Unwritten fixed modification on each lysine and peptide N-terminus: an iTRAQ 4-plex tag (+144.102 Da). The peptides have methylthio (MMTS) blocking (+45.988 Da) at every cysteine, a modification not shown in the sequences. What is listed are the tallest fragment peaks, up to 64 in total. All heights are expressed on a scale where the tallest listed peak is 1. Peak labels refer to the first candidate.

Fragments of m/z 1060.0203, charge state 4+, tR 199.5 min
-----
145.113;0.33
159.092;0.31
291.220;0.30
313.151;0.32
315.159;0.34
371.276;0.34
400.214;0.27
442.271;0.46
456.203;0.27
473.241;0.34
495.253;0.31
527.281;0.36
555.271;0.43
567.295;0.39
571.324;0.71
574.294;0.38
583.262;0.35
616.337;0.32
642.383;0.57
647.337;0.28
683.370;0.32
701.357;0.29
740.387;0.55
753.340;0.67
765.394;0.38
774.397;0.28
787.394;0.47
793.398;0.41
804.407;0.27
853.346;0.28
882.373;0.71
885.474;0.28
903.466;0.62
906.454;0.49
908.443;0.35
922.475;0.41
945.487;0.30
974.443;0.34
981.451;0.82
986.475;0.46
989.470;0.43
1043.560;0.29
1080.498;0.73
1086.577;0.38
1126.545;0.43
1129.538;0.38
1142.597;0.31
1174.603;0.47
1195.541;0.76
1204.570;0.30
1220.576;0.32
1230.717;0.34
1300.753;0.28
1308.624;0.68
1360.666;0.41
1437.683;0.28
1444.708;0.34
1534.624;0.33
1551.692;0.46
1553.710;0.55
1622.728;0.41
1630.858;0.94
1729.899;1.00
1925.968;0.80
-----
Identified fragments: y(6) at 753.340, y(7) at 882.373, y(8) at 981.451, y(9) at 1080.498, y(10) at 1195.541, y(11) at 1308.624, y(12) at 1437.683, y(13) at 1551.692, y(14) at 1622.728, b(2) at 371.276, b(5) at 642.383, b(13) at 1630.858, b(14) at 1729.899, b(18)^2 at 1086.577, b(19)-NH3^2 at 1142.597
Best hit: IIAEAMEKVGNEGVITVEEGSGLANELDVVEGMQFDR
Assignment confidence: 90%
Alternative assignments: n/a
Mods: only the fixed ones | Molecular formula: C176[13C]6H298N46[15N]2O63S2 | Mass error: -15.4 ppm | Matched intensity: 33% | Bonds covered: 14 of 36 | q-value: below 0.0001 | Observed mass: 4236.052 Da

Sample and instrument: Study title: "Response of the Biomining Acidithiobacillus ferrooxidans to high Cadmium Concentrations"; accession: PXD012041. The origin of the sample is Acidithiobacillus ferrooxidans ATCC 53993. The sample: strain: ATCC 53993; material: cells; itraq mix: control (114), adapted to 100 mM CdSO4 (115), 60 min shock in 75 mM CdSO4 (116). Enzyme used for proteolysis: trypsin. The data come from TripleTOF 5600.